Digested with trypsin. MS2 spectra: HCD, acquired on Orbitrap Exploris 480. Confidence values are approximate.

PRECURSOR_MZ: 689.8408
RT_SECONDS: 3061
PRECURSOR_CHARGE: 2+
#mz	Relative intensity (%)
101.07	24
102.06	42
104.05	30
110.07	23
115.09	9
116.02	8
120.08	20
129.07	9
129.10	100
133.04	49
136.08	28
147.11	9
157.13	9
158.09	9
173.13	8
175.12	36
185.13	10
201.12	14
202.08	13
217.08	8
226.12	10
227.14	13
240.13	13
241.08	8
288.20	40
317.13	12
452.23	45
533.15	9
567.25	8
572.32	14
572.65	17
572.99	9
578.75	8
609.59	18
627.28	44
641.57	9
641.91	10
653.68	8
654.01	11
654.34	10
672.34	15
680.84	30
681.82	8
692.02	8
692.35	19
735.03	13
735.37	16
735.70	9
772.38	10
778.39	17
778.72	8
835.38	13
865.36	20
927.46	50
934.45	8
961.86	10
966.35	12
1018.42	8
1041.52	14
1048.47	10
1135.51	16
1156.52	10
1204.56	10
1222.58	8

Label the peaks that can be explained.
* 175.12 = y(1)
* 452.23 = y(3)
* 567.25 = y(4)
* 227.14 = b(2)
* 927.46 = b(8)
* 1204.56 = b(10)
* 158.09 = y(1)-NH3
* 835.38 = y(6)-NH3
* 1135.51 = y(9)-NH3
* 680.84 = prec-H2O^2+
* 102.06 = imm. E
* 136.08 = imm. Y

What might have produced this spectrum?
[Acetyl]-ALSNVREDNYR - 0.99

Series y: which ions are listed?
y1, y3 and y4.

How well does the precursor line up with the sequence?
Theoretical m/z = 689.8391, thus error = +2.4 ppm.

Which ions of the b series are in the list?
b2, b8 and b10.